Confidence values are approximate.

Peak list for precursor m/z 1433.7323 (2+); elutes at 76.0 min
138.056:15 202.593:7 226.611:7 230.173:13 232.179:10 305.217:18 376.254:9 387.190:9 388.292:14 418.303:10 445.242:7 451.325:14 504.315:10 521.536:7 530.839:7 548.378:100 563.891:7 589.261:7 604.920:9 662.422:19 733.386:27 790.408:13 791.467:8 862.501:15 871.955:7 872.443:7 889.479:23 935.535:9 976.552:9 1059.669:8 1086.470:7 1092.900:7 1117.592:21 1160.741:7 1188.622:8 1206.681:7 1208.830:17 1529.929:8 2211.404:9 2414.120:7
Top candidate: [TMTpro]-AQGGDGVLDATGEEANTNAENPK[TMTpro] (99%)
Modified residues: a TMTpro tag on the N-terminus and a TMTpro tag on K23
Formula: C106[13C]14H194N30[15N]4O46
Matched intensity: 56%
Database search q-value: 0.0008
Species: Mus musculus
Measured neutral mass: 2865.450 Da
Identified fragments: 305.22 = intact tag, 376.25 = b1, 451.33 = y1, 504.32 = b2, 548.38 = y2, 662.42 = y3, 733.39 = b5, 790.41 = b6, 791.47 = y4, 862.50 = y5, 889.48 = b7, 976.55 = y6, 1117.59 = b9, 1188.62 = b10

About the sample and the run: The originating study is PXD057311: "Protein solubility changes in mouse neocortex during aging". Sampled organism(s): Mus musculus. The sample: run type: fraction series; material: neocortex; fraction: basic pH fraction 30. Digest: trypsin. Instrument: Orbitrap Exploris 480, HCD.